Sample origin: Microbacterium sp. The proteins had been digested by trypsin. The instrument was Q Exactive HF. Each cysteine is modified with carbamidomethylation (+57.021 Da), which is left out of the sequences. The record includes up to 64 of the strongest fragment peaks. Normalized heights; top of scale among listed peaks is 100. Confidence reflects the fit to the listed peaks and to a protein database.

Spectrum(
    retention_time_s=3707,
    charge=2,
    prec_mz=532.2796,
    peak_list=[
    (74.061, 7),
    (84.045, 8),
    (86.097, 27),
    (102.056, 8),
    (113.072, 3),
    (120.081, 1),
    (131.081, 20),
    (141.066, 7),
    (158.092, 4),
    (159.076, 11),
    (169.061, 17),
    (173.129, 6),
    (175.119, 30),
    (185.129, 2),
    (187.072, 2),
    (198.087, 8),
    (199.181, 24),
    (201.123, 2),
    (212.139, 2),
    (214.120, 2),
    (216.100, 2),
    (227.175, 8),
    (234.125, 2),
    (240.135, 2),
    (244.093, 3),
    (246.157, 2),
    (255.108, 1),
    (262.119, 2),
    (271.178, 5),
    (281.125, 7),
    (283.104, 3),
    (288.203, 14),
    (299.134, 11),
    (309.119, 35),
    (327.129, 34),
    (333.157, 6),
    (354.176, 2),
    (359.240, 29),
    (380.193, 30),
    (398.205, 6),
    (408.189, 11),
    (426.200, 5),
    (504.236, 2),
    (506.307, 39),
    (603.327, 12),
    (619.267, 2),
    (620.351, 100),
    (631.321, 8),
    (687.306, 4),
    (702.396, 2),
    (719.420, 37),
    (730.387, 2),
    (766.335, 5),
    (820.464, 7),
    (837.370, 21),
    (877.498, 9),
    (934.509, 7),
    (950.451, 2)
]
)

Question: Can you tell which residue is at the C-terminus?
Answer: R = arginine.

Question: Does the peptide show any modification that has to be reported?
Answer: No, none to report.

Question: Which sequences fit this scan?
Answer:
1. EGGTVNFAIR (99%)

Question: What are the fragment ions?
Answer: immonium T at 74.061, immonium E-H2O at 84.045, immonium L/I at 86.097, a1 at 102.056, immonium F at 120.081, y1-NH3 at 158.092, a2 at 159.076, b2-H2O at 169.061, int. TV-CO at 173.129, y1 at 175.119, int. AI at 185.129, b2 at 187.072, int. TV at 201.123, int. VN at 214.120, a3 at 216.100, int. NF-CO at 234.125, b3 at 244.093, int. NF at 262.119, y2-NH3 at 271.178, y2 at 288.203, b4-H2O at 327.129, int. NFA at 333.157, y3 at 359.240, b5-H2O at 426.200, y4 at 506.307, y5-NH3 at 603.327, y5 at 620.351, b7-H2O at 687.306, y6-NH3 at 702.396, y6 at 719.420, y7 at 820.464, y9 at 934.509

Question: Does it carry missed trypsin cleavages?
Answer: None were missed.

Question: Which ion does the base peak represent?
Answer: The annotation at m/z 620.351 is y5, which stands for the last 5 residues (NFAIR), charge 1+.

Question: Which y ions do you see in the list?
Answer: y1, y2, y3, y4, y5, y6, y7 and y9.

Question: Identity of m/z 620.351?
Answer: mz=620.351; ion=y5; description=the last 5 residues (NFAIR), charge 1+